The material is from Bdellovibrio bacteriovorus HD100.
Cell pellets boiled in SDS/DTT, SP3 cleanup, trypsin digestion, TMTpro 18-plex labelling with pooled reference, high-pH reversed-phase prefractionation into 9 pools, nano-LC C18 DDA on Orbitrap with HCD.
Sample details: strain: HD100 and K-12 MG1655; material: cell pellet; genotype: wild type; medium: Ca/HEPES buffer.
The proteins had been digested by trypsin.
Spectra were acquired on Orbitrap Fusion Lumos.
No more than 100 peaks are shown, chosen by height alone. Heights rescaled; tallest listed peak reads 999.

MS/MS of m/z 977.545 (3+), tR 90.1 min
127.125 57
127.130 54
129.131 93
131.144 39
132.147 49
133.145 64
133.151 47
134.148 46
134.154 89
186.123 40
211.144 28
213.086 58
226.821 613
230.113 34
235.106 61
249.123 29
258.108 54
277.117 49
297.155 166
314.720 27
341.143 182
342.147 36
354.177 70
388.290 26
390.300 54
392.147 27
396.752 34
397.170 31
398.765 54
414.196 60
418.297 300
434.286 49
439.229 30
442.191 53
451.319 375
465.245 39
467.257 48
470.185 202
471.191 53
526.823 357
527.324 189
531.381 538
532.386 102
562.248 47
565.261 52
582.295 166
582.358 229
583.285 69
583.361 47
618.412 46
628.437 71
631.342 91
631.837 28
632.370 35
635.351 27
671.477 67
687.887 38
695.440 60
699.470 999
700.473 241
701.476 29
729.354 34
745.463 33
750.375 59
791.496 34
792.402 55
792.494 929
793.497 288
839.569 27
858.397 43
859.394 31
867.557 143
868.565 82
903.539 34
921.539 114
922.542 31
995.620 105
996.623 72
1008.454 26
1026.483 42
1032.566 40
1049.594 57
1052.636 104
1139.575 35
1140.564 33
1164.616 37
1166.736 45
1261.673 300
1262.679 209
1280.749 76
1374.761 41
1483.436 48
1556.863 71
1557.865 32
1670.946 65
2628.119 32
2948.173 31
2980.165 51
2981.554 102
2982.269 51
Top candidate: [+304.2071]-ILPAPAQGLDFELPDQEPLMK[+304.2071]
Posterior probability: 99%
Mods: a TMTpro tag on the N-terminus and a TMTpro tag on K21 | Formula: C122[13C]14H218N26[15N]4O38S | Monoisotopic mass: 2929.6120 Da | Matched intensity: 74% | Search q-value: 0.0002 | Protein match: Methyltransferase (Bd1206, Q6MNN8) | Position in protein: 494-514 | Taxon: Bdellovibrio bacteriovorus | Residues whose order the peaks leave open: P5-A6, L9-D10, F11-E12
Ion assignments: 699.470 = b4; 792.494 = y4; 531.381 = b2; 451.319 = y1; 418.297 = b1; 1261.673 = y8; 793.497 = y4+i; 700.473 = b4+i; 582.358 = y2; 1262.679 = y8+i; 470.185 = internal-PDQE; 341.143 = internal-PDQ; 297.155 = internal-PAQ; 867.557 = b6; 921.539 = y5; 995.620 = b7; 1052.636 = b8; 532.386 = b2+i; 129.131 = tag reporter; 631.342 = y8^2; 134.154 = tag reporter; 868.565 = b6+i; 1280.749 = b10; 996.623 = b7+i; 628.437 = b3; 1556.863 = b12; 354.177 = internal-PAQG; 671.477 = a4; 133.145 = tag reporter; 695.440 = y3; 414.196 = internal-QGLD; 213.086 = internal-PD; 1049.594 = y6; 127.125 = tag reporter; 390.300 = a1; 258.108 = internal-QE; 127.130 = tag reporter; 471.191 = internal-PDQE+i; 434.286 = y1-NH3; 277.117 = internal-FE; 132.147 = tag reporter; 467.257 = internal-PAQGL; 583.361 = y2+i; 133.151 = tag reporter; 134.148 = tag reporter; 1374.761 = y9; 1032.566 = y6-NH3; 131.144 = tag reporter; 465.245 = internal-PAPAQ; 687.887 = y9^2; 1164.616 = y7; 342.147 = internal-PDQ+i; 230.113 = internal-QE-CO; 903.539 = y5-H2O; 396.752 = y4^2; 1557.865 = b12+i; 922.542 = y5+i; 701.476 = b4+2i; 249.123 = internal-FE-CO; 211.144 = internal-LP; 839.569 = a6; 392.147 = internal-DFE